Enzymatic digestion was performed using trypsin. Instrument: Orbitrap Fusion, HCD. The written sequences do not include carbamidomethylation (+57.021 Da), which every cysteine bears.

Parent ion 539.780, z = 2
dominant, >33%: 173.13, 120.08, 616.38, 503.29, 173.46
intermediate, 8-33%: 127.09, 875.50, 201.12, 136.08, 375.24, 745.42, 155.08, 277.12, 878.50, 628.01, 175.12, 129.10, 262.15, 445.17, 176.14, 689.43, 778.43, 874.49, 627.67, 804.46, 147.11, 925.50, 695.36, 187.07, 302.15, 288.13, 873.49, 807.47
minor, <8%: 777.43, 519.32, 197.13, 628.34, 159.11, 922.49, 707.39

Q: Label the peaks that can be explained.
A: 120.08 imm. F, 175.12 y1, 187.07 b2, 262.15 y2, 375.24 y3, 445.17 b4-H2O, 503.29 y4, 616.38 y5, 745.42 y6

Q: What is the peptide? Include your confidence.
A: EGFELQLSR
Assignment confidence: high

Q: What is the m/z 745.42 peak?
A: Ion y6 is the peak at m/z 745.42: the last 6 residues (ELQLSR), charge 1+.

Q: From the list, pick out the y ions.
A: y1, y2, y3, y4, y5 and y6.

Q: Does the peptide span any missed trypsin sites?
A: Missed sites: 0.

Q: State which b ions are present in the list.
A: b2.